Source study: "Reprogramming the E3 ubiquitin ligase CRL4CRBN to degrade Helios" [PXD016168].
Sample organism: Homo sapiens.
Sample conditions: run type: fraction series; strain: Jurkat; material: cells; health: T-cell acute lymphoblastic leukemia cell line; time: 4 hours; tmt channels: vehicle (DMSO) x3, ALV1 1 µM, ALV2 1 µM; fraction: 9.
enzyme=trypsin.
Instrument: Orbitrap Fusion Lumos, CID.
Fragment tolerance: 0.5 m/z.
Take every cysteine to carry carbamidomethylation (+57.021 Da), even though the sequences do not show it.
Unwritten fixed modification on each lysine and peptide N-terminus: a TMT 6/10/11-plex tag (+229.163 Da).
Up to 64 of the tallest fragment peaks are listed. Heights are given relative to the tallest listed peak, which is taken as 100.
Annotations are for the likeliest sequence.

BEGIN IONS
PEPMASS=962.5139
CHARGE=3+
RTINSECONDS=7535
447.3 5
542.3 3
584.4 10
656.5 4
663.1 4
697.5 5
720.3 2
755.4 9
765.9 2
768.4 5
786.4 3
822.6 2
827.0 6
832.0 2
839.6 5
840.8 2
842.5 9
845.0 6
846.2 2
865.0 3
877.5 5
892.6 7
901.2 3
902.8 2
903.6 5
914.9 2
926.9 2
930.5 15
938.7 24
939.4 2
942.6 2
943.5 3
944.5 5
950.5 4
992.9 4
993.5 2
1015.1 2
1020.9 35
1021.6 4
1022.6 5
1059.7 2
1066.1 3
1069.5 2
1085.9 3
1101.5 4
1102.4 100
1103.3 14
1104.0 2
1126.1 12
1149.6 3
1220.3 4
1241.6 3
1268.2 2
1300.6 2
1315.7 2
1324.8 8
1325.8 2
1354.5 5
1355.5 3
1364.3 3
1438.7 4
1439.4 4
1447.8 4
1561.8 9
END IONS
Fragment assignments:
mz,ion
447.3,y2
584.4,y3
656.5,b6
697.5,y4
755.4,b7
822.6,y6-17
839.6,y6
842.5,b8
892.6,y15^2
938.7,y7
1015.1,b19-18^2
1022.6,y17^2
1059.7,b20^2
1066.1,y18^2
1220.3,b23^2
1324.8,y11
1325.8,y11 M+1
1447.8,b13
1561.8,b14
Putative IDs:
1. GGPGSAVSPYPTFNPSSDVAALHKA: 99%
Monoisotopic mass: 2884.5125 Da; Matched intensity: 28%; Bond coverage: 12 of 24; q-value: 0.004; Protein: Annexin A1 (ANXA1, P04083); Location: 30-54; Species: Homo sapiens; Precursor neutral mass: 2884.520 Da; Cleavage: one end was not made by the enzyme